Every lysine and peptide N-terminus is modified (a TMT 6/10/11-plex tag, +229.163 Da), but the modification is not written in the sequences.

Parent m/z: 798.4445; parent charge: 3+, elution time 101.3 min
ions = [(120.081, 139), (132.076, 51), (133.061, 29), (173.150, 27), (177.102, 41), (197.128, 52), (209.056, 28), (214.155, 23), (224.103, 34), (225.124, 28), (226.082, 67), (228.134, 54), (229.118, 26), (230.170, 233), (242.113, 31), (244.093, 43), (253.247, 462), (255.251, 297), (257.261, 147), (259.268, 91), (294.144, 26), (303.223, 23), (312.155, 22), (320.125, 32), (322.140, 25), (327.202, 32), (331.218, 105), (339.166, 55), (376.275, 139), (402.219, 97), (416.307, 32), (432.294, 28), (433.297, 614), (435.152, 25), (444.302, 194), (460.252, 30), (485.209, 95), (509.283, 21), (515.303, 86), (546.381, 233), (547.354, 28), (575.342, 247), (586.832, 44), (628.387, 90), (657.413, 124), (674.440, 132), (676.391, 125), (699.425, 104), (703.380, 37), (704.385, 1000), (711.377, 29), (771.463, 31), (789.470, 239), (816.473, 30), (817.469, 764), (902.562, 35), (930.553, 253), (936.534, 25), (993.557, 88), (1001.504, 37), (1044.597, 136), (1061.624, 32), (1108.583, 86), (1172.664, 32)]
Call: TLMELLNQLDGFDQLGK
How sure: firm
Modifications: only the fixed ones
Chemical formula: C101[13C]8H179N23[15N]2O32S
Monoisotopic mass: 2392.3078 Da
Precursor error: +1.6 ppm
Matched intensity: 69%
Backbone bonds with an ion: 16 of 16
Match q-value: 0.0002
Order not shown by the fragments: none
Peak annotations: immonium F 120.081; internal LN 228.134; internal LD 229.118; intact tag 230.170; internal DQ 244.093; a_1 303.223; internal DGF 320.125; b_1 331.218; y_1 376.275; a_2 416.307; y_2 433.297; internal DGFD 435.152; b_2 444.302; y_3 546.381; b_3 575.342; y_4-NH3 657.413; y_4 674.440; a_4 676.391; b_4 704.385; y_5-H2O 771.463; y_5 789.470; b_5 817.469; a_6 902.562; b_6 930.553; y_6 936.534; y_7 993.557; b_7 1044.597; y_8 1108.583; b_8 1172.664

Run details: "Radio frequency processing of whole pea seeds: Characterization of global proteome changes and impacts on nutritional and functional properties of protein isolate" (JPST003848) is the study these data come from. The sample was obtained from Lathyrus oleraceus subsp. oleraceus. Experimental condition: material: seed protein isolate. The digestion used trypsin. Spectrometer: Q Exactive.